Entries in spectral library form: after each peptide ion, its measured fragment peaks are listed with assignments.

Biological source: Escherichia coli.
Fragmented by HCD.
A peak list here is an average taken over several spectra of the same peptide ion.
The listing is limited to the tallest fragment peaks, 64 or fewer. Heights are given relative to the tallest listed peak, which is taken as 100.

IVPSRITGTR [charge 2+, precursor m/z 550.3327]
84.082	12	?
86.092	5	?
86.097	69	immonium L/I
102.092	6	?
110.072	19	?
112.088	10	immonium R-NH3
113.072	4	?
115.087	4	?
116.071	6	?
129.103	28	?
129.113	4	immonium R
130.087	5	?
137.577	14	?
137.590	8	?
137.702	5	?
156.077	5	?
157.098	4	internal-PS-CO
158.093	4	y1-NH3
175.120	45	y1
185.092	5	internal-PS
185.165	91	a2
186.124	3	?
213.160	31	b2
223.156	4	?
244.129	4	?
251.150	12	?
302.584	4	?
333.190	3	y3
414.242	6	?
422.248	4	?
423.249	8	?
434.241	6	y4
435.745	93	y8-NH3++
437.240	6	?
444.258	100	y8++
493.792	14	y9++
519.316	17	?
521.797	3	?
528.321	33	?
541.330	29	precursor-H2O++
547.318	10	y5
731.413	5	?
773.433	7	y7-NH3
827.471	8	?
845.489	7	?
870.482	68	y8-NH3
887.508	20	y8
907.544	6	b9-H2O
925.549	10	b9
943.560	7	?
Certainty: firm, 99%

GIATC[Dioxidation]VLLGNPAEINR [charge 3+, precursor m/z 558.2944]
120.081	61	?
127.087	44	?
129.103	25	?
130.087	13	?
136.076	30	?
141.103	15	?
143.118	78	a2
147.077	15	?
147.113	19	?
155.082	62	?
171.114	47	b2
173.129	39	?
175.120	20	y1
183.150	44	?
186.125	14	?
187.108	19	?
201.124	22	?
211.145	54	?
213.087	13	?
215.139	24	?
217.135	14	?
226.120	17	?
229.155	30	?
230.115	18	?
239.096	21	?
242.151	37	b3
244.130	27	?
244.167	15	?
251.152	30	?
285.011	14	?
299.063	16	?
302.151	32	?
326.211	20	?
337.225	16	?
341.186	13	y6-H2O++
350.194	53	y6++
355.071	71	?
359.157	16	?
365.221	25	?
402.247	21	y3
479.267	17	?
494.253	13	?
531.292	50	y4
533.257	14	?
546.238	18	?
569.253	19	?
577.263	15	b6
577.348	42	?
577.759	29	?
592.347	13	?
602.328	39	y5
699.383	100	y6
708.476	14	?
738.303	16	?
738.453	35	?
739.446	17	?
777.359	20	?
851.541	28	?
852.526	13	?
870.444	34	y8
983.537	18	y9
987.490	25	?
998.608	26	?
1041.458	18	?
Certainty: firm, 99%